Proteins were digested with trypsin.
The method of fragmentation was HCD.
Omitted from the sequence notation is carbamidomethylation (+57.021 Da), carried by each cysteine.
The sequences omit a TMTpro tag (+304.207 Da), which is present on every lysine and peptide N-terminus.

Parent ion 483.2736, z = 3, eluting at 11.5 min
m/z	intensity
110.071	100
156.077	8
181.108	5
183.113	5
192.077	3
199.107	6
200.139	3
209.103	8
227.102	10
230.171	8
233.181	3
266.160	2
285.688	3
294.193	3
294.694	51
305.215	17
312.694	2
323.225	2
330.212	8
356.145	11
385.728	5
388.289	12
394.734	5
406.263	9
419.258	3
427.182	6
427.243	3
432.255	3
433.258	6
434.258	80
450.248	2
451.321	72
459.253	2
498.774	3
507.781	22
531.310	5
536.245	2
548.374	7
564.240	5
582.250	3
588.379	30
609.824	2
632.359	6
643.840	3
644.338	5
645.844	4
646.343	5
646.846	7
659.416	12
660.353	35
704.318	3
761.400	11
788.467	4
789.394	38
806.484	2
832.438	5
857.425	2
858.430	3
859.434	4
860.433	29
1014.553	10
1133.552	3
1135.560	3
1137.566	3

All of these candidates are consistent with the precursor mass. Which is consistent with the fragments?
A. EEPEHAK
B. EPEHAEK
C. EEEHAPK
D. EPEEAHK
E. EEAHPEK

D, namely EPEEAHK. b and y ions with a match: 10 for A, 9 for B, 5 for C, 15 for D and 4 for E.

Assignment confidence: confident
Explained peaks: 451.321 is y1+ +K, 588.379 is y2+ +H, 294.694 is y2++, 659.416 is y3+ +A, 330.212 is y3++, 788.467 is y4+ +E, 394.734 is y4++, 459.253 is y5++ +E, 1014.553 is y6+ +P, 507.781 is y6++, 434.258 is b1+ +E, 531.310 is b2+ +P, 660.353 is b3+ +E, 789.394 is b4+ +E, 860.433 is b5+ +A, 385.728 is y4-H2O++, 450.248 is y5-H2O++, 498.774 is y6-H2O++, 406.263 is a1+, 632.359 is a3+, 761.400 is a4+, 832.438 is a5+, 181.108 is int. AH-CO, 199.107 is int. PE-CO, 209.103 is int. AH, 227.102 is int. PE, 356.145 is int. PEE, 427.182 is int. PEEA, 564.240 is int. PEEAH, 110.071 is imm(H), 305.215 is intact tag